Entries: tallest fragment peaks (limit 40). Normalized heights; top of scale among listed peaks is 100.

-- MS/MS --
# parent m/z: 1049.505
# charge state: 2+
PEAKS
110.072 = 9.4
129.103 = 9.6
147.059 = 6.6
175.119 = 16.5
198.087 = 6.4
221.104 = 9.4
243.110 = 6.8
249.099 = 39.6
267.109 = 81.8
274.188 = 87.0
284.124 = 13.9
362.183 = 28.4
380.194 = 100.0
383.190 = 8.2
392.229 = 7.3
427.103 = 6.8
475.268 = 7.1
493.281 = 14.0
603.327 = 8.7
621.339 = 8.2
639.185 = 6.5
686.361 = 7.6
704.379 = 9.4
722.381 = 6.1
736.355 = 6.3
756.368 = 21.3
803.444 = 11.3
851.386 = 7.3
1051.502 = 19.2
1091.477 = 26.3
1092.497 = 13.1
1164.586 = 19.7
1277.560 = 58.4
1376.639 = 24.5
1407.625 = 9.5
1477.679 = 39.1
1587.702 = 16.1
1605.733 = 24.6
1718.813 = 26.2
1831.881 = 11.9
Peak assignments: y1+ +R (175.119), y2+ +V (274.188), y6+ (756.368), y9+ +GYD (1091.477), y10+ +W (1277.560), y11+ +V (1376.639), y12+ +T (1477.679), y13+ +Q (1605.733), y14+ +L (1718.813), y15+ +L (1831.881), b2+ +EH (267.109), b3+ +L (380.194), b4+ +L (493.281), b5+ +Q (621.339), b6+ +T (722.381), y13-H2O+ (1587.702), y14-NH3++ (851.386), b2-H2O+ (249.099), b3-H2O+ (362.183), b4-H2O+ (475.268), b5-H2O+ (603.327), b6-H2O+ (704.379), b7-H2O+ (803.444), imm H (110.072)
Best hit: EHLLQTVWGYDYFGDVR (high, 99%)
Modifications: none | Bond coverage: 10 of 16 | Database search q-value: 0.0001 | Residues whose order the peaks leave open: E1-H2, G9-D11, Y12-D15

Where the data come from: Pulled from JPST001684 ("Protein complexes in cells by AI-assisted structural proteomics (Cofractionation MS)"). Sampled organism(s): Bacillus subtilis subsp. subtilis str. 168. Sample details: strain: 168. The peptides result from digestion with trypsin. Acquisition was done on Q Exactive.